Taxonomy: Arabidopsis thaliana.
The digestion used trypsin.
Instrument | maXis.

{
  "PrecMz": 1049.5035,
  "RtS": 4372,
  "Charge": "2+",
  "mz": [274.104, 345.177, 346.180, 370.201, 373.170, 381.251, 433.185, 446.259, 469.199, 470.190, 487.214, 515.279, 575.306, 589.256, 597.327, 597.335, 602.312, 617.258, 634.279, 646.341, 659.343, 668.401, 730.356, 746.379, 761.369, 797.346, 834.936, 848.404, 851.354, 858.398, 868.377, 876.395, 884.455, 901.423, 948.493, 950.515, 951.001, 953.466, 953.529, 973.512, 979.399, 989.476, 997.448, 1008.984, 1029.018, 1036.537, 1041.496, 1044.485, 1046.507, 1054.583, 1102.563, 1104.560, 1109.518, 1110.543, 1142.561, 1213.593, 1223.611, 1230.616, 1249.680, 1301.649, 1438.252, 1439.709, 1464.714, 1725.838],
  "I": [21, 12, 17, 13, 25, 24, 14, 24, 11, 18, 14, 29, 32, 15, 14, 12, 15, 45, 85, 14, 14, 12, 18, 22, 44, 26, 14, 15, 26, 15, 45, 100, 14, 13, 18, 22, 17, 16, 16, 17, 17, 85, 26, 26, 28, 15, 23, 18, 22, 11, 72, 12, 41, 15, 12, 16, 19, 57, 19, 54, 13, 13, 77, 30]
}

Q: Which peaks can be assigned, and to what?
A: 446.259 -> y4+; 575.306 -> y5+; 646.341 -> y6+; 761.369 -> y7+; 876.395 -> y8+; 989.476 -> y9+; 1102.563 -> y10+; 1230.616 -> y11+; 1301.649 -> y12+; 1464.714 -> y13+; 1725.838 -> y15+; 274.104 -> b3+; 373.170 -> b4+; 487.214 -> b5+; 634.279 -> b6+; 797.346 -> b7+; 868.377 -> b8+; 1109.518 -> b10+; 858.398 -> y8-H2O+; 1213.593 -> y11-NH3+; 469.199 -> b5-H2O+; 470.190 -> b5-NH3+; 617.258 -> b6-NH3+; 851.354 -> b8-NH3+; 979.399 -> b9-NH3+; 345.177 -> a4+

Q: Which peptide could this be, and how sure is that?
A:
  TGDVNFYAQLIDDAEGLEK (99%)

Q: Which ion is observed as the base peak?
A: The signal at m/z 876.395 corresponds to y8+, namely the last 8 residues (DDAEGLEK), charge 1+.

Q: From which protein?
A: Importin subunit alpha-2 (IMPA2, F4JL11), residues 457 to 475; it is shared, with other genes numbering 3.